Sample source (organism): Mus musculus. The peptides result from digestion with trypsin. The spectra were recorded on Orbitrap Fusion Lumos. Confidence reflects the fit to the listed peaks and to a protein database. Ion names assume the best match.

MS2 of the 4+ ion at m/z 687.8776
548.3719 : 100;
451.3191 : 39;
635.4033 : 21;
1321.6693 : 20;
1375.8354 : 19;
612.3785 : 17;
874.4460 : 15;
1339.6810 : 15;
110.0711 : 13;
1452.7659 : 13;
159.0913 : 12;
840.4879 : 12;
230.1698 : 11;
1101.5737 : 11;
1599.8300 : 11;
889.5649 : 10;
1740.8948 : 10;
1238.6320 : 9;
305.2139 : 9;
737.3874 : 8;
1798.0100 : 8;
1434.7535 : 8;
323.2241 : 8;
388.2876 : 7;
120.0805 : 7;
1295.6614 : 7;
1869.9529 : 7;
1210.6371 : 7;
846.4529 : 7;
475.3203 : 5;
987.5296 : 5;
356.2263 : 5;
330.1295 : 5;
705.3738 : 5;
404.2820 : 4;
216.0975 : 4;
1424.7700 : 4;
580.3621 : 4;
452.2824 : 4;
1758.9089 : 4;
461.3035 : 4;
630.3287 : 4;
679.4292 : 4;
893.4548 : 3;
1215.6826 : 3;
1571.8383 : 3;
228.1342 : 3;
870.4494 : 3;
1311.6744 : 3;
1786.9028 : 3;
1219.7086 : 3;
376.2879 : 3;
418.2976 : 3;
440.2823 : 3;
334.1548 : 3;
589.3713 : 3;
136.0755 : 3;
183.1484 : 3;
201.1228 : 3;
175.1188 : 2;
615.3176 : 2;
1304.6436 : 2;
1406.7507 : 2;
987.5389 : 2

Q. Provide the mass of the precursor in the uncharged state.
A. It comes to 2747.481 Da, via (m/z − 1.00728) × 4.

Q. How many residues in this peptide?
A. The peptide has 19 residues.

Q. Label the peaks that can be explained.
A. {"y1+": 451.3191, "y2+": 548.3719, "y3+": 635.4033, "b1+": 452.2824, "b5+": 737.3874, "b6+": 874.4460, "b7+": 987.5296, "b8+": 1101.5737, "b9+": 1238.6320, "b10+": 1339.6810, "b11+": 1452.7659, "b12+": 1599.8300, "b13++": 893.4548, "b10-H2O+": 1321.6693, "b11-H2O+": 1434.7535, "a6+": 846.4529, "a9+": 1210.6371, "a11+": 1424.7700, "a12+": 1571.8383, "int. LS": 201.1228, "int. TN": 216.0975, "int. IN": 228.1342, "int. FW": 334.1548, "immonium H": 110.0711, "immonium F": 120.0805, "immonium W": 159.0913, "intact tag": 305.2139}

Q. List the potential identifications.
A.
- [+304.2071]-FNGGGHINHTIFWTNLSPK[+304.2071] (confident)

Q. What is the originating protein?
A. Superoxide dismutase [Mn], mitochondrial (Sod2, P09671), residues 90 to 108.

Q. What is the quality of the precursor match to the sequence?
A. Calculation gives m/z 687.8771, hence an error of +0.7 ppm.

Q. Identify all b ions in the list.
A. b1, b5, b6, b7, b8, b9, b10, b11, b12 and b13.

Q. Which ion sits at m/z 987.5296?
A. The annotation at m/z 987.5296 is b7+, which stands for the first 7 residues (FNGGGHI), charge 1+.